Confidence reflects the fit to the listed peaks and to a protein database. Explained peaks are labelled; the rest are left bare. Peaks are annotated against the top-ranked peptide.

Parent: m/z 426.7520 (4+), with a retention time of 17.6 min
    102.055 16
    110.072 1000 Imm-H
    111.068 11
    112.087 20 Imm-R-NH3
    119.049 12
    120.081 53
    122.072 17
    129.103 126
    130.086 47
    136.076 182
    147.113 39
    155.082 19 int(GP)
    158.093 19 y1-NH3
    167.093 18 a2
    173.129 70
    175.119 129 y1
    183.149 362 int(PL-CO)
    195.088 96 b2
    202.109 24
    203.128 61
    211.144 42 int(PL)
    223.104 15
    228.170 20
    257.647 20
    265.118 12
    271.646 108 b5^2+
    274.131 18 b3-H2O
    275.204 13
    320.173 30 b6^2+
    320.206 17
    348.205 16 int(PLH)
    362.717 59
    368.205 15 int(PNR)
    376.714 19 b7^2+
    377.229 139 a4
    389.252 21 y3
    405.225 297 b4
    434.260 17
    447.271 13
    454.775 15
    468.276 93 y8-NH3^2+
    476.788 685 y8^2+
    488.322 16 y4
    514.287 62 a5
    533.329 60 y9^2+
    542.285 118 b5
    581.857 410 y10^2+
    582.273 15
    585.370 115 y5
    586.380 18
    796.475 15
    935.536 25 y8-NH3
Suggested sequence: HGPLHPIPNRPVLTR (confidence 99%)
Modifications: none
Formula: C77H126N26O18
Precursor mass error: +2.7 ppm
Bonds covered: 9 of 14
Protein: PR domain zinc finger protein 10 (PRDM10, Q9NQV6)
Protein positions: 189-203
Protein's organism: Homo sapiens
Measured neutral mass: 1702.979 Da

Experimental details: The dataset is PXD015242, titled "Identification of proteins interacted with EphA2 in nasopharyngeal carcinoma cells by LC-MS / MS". organism=Homo sapiens. Recorded for this sample: strain: 5-8F nasopharyngeal carcinoma cell line; material: cell lysate; health: nasopharyngeal carcinoma; extract: anti-EphA2 co-immunoprecipitate, SDS-PAGE in-gel tryptic digest. Digested with trypsin. The instrument in this experiment was Q Exactive; ions were fragmented by HCD.